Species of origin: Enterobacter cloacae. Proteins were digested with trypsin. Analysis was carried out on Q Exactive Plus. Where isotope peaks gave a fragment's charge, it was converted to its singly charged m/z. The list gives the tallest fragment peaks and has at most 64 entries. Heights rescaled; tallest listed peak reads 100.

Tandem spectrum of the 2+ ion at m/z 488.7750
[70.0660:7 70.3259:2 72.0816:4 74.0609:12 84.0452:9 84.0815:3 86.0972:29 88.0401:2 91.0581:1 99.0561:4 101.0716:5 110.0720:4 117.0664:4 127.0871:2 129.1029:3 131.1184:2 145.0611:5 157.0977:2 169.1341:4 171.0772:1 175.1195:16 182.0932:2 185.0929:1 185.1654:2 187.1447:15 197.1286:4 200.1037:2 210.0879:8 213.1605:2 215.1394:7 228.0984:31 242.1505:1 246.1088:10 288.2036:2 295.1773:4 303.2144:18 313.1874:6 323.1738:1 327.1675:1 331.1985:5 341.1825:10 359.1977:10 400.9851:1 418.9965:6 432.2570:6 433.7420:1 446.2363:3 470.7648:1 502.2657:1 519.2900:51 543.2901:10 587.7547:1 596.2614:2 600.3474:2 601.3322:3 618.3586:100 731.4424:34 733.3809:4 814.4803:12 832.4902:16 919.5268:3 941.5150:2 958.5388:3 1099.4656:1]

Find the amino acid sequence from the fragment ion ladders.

The precursor ion at m/z 488.7750 carries charge 2+, so its neutral mass is 975.535 Da.

y series, read from the C-terminus, starting from water plus a proton (19.018):
y1 175.1195: +156.1017 = R
y2 303.2144: +128.0949 = K
y3 432.2570: +129.0426 = E
y4 519.2900: +87.0330 = S
y5 618.3586: +99.0686 = V
y6 731.4424: +113.0838 = L/I
y7 832.4902: +101.0478 = T
y8 919.5268: +87.0366 = S
The whole peptide (MH+) lies 57.02 above the last y ion, matching G

b series (read from the N-terminus; start 1.007, a proton):
b2 145.0611: +144.0538 = a gap consistent with G + S
b3 246.1088: +101.0477 = T
b4 359.1977: +113.0889 = L/I

Match: GSTIVSEKR, calculated mass 975.535 Da. Note that the steps do not separate L from I.

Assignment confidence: 99%
Fragment assignments:
72.08 → imm(V)
74.06 → imm(T)
84.05 → imm(E-H2O)
84.08 → imm(K-NH3)
86.10 → imm(L/I)
117.07 → a2
145.06 → b2
175.12 → y1
185.17 → IV-CO internal
187.14 → TI-CO internal
197.13 → TI-H2O internal
213.16 → IV internal
215.14 → TI internal
228.10 → b3-H2O
246.11 → b3
303.21 → y2
331.20 → a4
341.18 → b4-H2O
359.20 → b4
432.26 → y3
502.27 → y4-NH3
519.29 → y4
600.35 → y5-H2O
601.33 → y5-NH3
618.36 → y5
731.44 → y6
814.48 → y7-H2O
832.49 → y7
919.53 → y8